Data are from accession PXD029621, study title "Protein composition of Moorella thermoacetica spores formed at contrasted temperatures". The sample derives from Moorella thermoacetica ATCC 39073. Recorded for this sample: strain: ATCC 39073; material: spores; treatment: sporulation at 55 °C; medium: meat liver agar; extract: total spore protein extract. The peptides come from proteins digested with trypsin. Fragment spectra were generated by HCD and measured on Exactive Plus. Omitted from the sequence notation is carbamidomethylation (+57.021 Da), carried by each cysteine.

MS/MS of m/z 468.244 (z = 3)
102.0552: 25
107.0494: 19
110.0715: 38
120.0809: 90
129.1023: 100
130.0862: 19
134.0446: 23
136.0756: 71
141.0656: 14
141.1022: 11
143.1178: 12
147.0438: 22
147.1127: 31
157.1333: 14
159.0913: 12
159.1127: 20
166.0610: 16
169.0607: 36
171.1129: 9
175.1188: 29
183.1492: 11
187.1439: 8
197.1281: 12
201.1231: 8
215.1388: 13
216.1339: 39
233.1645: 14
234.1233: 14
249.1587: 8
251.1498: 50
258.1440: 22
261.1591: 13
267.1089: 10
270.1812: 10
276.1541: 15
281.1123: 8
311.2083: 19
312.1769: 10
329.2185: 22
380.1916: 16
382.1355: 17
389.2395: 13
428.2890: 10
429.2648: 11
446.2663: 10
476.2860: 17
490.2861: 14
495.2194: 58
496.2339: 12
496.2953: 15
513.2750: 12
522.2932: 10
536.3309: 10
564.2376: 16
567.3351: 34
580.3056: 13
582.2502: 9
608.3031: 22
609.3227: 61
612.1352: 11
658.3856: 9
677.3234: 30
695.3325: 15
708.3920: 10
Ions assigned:
134.0446,y1
281.1123,y2
522.2932,y4
609.3227,y5
708.3920,y6
251.1498,b2
380.1916,b3
495.2194,b4
608.3031,b5
695.3325,b6
677.3234,b6-H2O
580.3056,a5
311.2083,int SKL-H2O
329.2185,int SKL
382.1355,int HED
428.2890,int VSKL
476.2860,int SKLF
102.0552,imm(E)
110.0715,imm(H)
120.0809,imm(F)
Interpretation: IHEDLSVSKLFD
Confidence in the match: 99%
Modified residues: none
Calculated monoisotopic mass: 1401.7140 Da
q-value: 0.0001
Order not fixed by the main ion series: I1-H2, K9-L10